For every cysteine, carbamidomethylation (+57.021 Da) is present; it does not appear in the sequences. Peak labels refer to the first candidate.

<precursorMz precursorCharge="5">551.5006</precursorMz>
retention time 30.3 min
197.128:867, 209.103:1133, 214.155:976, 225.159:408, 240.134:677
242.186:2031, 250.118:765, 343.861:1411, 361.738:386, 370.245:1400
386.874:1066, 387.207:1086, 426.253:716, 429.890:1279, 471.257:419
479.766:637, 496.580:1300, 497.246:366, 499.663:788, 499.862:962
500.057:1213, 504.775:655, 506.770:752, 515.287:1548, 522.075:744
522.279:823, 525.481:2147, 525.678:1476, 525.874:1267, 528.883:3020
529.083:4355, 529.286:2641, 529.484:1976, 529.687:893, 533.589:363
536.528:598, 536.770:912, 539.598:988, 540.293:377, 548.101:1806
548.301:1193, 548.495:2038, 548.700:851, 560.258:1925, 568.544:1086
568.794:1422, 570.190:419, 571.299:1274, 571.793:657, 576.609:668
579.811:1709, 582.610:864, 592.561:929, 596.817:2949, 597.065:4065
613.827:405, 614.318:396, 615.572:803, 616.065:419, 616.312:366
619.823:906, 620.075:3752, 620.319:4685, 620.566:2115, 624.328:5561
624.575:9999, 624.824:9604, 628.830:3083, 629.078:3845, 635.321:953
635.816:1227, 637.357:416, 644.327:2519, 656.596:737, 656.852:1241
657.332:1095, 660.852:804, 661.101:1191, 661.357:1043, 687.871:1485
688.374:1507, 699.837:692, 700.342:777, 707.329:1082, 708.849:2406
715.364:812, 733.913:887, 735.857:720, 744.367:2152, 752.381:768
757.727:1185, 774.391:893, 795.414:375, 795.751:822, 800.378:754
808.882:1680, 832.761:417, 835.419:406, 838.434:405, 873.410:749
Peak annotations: b2-NH3+ at 225.159, b2+ at 242.186, y9+++ at 343.861, b3+ at 370.245, y10+++ at 386.874, y10+++ isotope at 387.207, y11+++ at 429.890, y8-NH3++ at 471.257, y8++ at 479.766, y13+++ at 496.580, y9-NH3++ at 506.770, y9++ at 515.287, y22^5 at 528.883, y22^5 isotope at 529.083, y22^5 2nd isotope at 529.286, y22^5 3rd isotope at 529.484, y14+++ at 539.598, p-NH3^5 at 548.101, p-NH3^5 isotope at 548.301, y10-NH3++ at 571.299, y10++ at 579.811, y15+++ at 582.610, y11-H2O++ at 635.321, y11-NH3++ at 635.816, y11++ at 644.327, y6-NH3+ at 657.332, y12-H2O++ at 699.837, y12-NH3++ at 700.342, y12++ at 708.849, b12++ at 733.913, y13-NH3++ at 735.857, y13++ at 744.367, y19+++ at 757.727, y20+++ at 795.414, y20+++ isotope at 795.751, y14-NH3++ at 800.378, y14++ at 808.882, y15++ at 873.410
Best candidate: LKQLKRQLEEAEEEAQRANASRR
Confidence: very strong
Monoisotopic mass: 2752.4692 Da
Precursor error: -0.9 ppm
Intensity explained: 35%
Cleavages seen: 12 of 22
Source protein: Myosin-9 (MYH9, P35579)
Species: Homo sapiens
Measured neutral mass: 2752.467 Da

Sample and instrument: Taxonomy: Homo sapiens. Sample conditions: clinical group: rheumatoid arthritis; material: CD14+ monocytes; method: LC-MS/MS Q Exactive. Proteins were digested with trypsin. Fragmentation: HCD.